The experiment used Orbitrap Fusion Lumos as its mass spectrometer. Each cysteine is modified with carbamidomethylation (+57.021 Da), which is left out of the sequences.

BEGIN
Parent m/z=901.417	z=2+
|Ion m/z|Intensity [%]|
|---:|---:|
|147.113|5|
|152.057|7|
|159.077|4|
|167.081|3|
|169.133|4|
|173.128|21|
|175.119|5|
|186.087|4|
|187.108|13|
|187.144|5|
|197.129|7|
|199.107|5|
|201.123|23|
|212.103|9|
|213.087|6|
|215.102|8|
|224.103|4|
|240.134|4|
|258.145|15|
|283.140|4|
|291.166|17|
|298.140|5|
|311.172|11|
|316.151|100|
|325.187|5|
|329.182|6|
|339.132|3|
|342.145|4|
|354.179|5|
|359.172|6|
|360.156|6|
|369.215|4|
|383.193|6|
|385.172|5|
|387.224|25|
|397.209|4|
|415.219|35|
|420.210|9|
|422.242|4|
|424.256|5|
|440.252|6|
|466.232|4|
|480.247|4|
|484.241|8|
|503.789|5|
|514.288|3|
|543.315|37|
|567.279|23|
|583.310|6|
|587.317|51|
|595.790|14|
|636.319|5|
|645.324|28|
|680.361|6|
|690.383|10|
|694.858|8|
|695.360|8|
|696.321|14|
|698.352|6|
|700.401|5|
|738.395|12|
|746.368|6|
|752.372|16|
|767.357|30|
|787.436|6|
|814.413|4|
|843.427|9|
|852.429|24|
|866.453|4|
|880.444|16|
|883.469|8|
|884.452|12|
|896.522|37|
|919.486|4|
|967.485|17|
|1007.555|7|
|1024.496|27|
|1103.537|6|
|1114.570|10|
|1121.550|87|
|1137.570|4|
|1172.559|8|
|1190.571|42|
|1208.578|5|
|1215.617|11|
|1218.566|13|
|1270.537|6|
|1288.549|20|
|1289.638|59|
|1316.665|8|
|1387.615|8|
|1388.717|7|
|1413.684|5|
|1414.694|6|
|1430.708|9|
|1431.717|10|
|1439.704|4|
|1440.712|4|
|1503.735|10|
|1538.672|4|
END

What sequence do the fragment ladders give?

Precursor at m/z 901.417 and 2+, hence neutral mass 1800.819 Da.

y ions, from the C-terminus, starting at water plus a proton (19.018):
y1 147.113: +128.095 = K
y3 291.166: +144.053 = tentatively G + S, order unknown
y4 420.210: +129.044 = E
y5 567.279: +147.069 = F
y6 696.321: +129.042 = E
y7 767.357: +71.036 = A
y8 880.444: +113.087 = L/I
y10 1024.496: +144.052 = tentatively G + S, order unknown
y11 1121.550: +97.054 = P
y12 1288.549: +166.999 = S(+79.97)
y13 1387.615: +99.066 = V
Difference between MH+ and the last y ion: 414.21 = an unassigned stretch

b ladder from the N-terminus, baseline proton = 1.007:
b2 201.123: +200.116 = tentatively L/I + S, or T + V, order unknown
b3 316.151: +115.028 = D
b4 415.219: +99.068 = V
b5 514.288: +99.069 = V

These steps get as far as (200.116 Da)DVVS(+79.97)P(144.052 Da)LAEFE(144.053 Da)K, leaving the gaps open. Read L as L or I.

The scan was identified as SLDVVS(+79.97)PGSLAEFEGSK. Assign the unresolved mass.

200.116: SL, 200.116 by calculation
144.052: GS, 144.053 by calculation
144.053: GS, 144.053 by calculation
Its calculated mass is 1800.818 Da, and the precursor gives 1800.819.

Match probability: 99%
Peak identities: y(1) +K at 147.11; y(3) +GS at 291.17; y(4) +E at 420.21; y(5) +F at 567.28; y(6) +E at 696.32; y(7) +A at 767.36; y(8) +L at 880.44; y(9)(2+) +S at 484.24; y(10) +G at 1024.50; y(11) +P at 1121.55; y(12) +S(+79.97) at 1288.55; y(13) +V at 1387.62; b(2) +SL at 201.12; b(3) +D at 316.15; b(4) +V at 415.22; b(5) +V at 514.29; y(11)-18 at 1103.54; y(12)-98 at 1190.57; y(12)-18 at 1270.54; y(12)-98(2+) at 595.79; y(13)-98 at 1289.64; y(13)-98(2+) at 645.32; y(14)-98 at 1388.72; y(14)-98(2+) at 694.86; y(15)-98 at 1503.74; y(15)-98(2+) at 752.37; b(3)-18 at 298.14; b(4)-18 at 397.21; b(6)-98 at 583.31; b(7)-98 at 680.36; b(12)-98 at 1137.57; b(14)-98 at 1413.68; a(2) at 173.13; a(4) at 387.22; precursor-98(2+) at 852.43; DV-28 internal at 187.11; DV internal at 215.10; GSL-18 internal at 240.13; GSL internal at 258.15; GSLA internal at 329.18; y(14)-98(2+) M+1 at 695.36; b(14)-98 M+1 at 1414.69